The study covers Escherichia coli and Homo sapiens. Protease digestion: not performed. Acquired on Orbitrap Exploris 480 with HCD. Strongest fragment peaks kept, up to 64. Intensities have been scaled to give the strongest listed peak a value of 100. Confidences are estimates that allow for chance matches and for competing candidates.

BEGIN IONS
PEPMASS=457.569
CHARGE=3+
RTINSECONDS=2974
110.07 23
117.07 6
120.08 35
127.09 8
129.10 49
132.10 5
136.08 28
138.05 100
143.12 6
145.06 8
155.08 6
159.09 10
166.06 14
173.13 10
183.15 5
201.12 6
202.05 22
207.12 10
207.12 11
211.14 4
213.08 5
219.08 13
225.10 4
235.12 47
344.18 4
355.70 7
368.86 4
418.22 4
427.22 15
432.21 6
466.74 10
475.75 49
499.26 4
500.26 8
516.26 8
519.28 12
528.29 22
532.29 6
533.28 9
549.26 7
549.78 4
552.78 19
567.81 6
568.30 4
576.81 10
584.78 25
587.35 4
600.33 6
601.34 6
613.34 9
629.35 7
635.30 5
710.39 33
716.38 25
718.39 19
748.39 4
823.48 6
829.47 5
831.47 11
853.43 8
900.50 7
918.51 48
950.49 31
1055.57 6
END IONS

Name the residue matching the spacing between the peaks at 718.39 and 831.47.
The two peaks differ by 113.08; this matches leucine or isoleucine (L/I), residue mass 113.08.

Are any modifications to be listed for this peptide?
Yes. To report: oxidation on M2.

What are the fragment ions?
imm. H 110.07
b2-CH4SO 155.08
b2 219.08
MRID internal 516.26
y9-H2O++ 519.28
y9++ 528.29
y10-H2O++ 567.81
y10-NH3++ 568.30
y10++ 576.81
b10++ 584.78
y5 587.35
b6-H2O 635.30
y6 718.39
y7 831.47
y8-H2O 900.50
y8 918.51
y9 1055.57

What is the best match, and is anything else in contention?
{"AM(ox)PHSIMRIDIA": "99%"}

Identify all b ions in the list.
b2 and b10.